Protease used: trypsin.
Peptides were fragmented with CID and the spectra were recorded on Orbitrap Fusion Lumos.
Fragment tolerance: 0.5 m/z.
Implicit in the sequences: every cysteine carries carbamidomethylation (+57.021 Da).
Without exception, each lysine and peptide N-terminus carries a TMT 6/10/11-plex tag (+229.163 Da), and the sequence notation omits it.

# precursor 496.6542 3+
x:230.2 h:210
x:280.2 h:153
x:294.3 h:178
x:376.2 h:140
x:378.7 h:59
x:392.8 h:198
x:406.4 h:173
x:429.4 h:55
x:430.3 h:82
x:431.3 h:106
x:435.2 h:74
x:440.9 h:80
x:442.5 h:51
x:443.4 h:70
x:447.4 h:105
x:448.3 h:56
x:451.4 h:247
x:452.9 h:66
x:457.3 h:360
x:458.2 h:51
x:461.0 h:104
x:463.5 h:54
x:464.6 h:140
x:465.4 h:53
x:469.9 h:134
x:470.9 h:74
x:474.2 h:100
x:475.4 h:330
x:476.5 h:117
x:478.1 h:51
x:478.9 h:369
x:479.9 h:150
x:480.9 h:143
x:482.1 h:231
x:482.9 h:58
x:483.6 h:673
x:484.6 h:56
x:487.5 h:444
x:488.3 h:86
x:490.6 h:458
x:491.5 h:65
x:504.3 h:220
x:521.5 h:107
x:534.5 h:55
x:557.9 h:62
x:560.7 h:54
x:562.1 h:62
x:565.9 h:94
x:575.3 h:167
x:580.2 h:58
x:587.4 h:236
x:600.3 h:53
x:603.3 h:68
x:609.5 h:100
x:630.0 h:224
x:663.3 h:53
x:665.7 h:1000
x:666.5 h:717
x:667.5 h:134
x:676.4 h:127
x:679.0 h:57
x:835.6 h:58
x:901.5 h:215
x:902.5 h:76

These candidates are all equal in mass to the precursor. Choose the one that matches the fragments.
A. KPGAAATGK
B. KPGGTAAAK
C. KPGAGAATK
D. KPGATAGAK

D; KPGATAGAK. Number of matched b and y ions: 10 for A, 7 for B, 9 for C and 12 for D.

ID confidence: confident, 99%
Identified fragments:
490.6,parent-H2O^3+
457.3,b5^2+
451.4,y8^2+
587.4,b1
504.3,y3
901.5,y8
294.3,b1^2+
575.3,y4
376.2,y1
676.4,y5
521.5,b7^2+
447.4,y2
430.3,y2-NH3
902.5,y8 isotope